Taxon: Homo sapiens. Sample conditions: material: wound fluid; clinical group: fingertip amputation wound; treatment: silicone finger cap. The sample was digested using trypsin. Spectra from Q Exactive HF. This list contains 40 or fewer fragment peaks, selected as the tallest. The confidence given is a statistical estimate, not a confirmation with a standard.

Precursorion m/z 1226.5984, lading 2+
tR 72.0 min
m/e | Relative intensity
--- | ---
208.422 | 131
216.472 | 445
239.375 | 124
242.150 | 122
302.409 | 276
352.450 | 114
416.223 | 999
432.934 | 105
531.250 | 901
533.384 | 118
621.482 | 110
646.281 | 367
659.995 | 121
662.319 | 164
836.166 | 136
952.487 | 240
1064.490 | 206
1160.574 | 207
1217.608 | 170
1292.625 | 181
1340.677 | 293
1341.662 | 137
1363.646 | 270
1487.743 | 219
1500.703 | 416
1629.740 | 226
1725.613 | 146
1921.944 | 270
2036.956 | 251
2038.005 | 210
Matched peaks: 416.223 y4, 531.250 y5 +D, 646.281 y6 +N[+0.9840], 1064.490 y10, 1292.625 y12 +EV, 1363.646 y13 +A, 1500.703 y14 +H, 1629.740 y15 +E, 242.150 b3 +ALG, 952.487 b9, 1160.574 b11 +HA, 1487.743 b14 +EVV, 1921.944 b18, 2036.956 b19 +D, 1217.608 p-H2O++
Best hit: ALGISPFHEHAEVVFTAN[+0.9840]DSGPR
Match confidence: 90%
Other possibilities: none close
Mods: deamidation on N18
Explained intensity: 66%
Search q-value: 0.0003
Source protein: Transthyretin (TTR, P02766)
Position in protein: 101-123
Observed mass: 2451.182 Da
Order taken from the database: A1-G3, I4-H8, E12-V13, F15-A17, S20-R23